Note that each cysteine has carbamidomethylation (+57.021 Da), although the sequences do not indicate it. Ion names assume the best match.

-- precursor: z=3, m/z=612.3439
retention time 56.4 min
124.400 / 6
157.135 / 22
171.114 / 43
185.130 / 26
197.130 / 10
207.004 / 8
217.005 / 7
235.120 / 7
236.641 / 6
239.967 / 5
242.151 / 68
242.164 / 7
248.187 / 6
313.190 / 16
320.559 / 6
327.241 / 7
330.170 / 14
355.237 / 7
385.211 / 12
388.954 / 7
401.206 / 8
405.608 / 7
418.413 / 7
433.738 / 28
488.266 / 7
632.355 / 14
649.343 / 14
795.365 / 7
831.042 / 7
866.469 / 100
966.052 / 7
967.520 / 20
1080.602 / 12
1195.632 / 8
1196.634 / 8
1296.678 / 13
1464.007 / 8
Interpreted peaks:
  157.135 internal AI-CO
  171.114 b2+
  185.130 internal AI
  235.120 internal PH
  242.151 b3+
  313.190 internal GAIA
  327.241 a4+
  330.170 internal LTD
  355.237 b4+
  385.211 y6++
  401.206 internal ALTD
  433.738 y7++
  632.355 y5+
  866.469 y7+
  967.520 y8+
  1080.602 y9+
  1195.632 y10+
  1196.634 y10+ isotope
  1296.678 y11+
Assignment: LGAIALTDLTPHSALWR (prob. 99%)
PTMs: none | Chemical formula: C84H135N23O23 | Error: -0.1 ppm | Matched intensity: 77% | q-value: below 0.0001 | Species: Trichoplusia ni | Neutral mass: 1834.010 Da

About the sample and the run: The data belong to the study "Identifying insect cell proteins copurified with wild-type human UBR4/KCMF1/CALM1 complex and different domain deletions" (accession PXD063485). The sample under study is from Trichoplusia ni. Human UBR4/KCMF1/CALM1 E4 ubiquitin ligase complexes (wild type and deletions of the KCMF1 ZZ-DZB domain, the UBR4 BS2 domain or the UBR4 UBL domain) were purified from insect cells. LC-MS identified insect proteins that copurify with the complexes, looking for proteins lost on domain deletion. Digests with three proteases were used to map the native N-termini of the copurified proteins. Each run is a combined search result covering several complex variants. Sample details: strain: High Five cells; material: purified recombinant human UBR4/KCMF1/CALM1 complex with copurified insect proteins; extract: HisTrap affinity and size-exclusion purification. The protease here was trypsin. Instrument used: Orbitrap Exploris 480. Fragmentation used: HCD.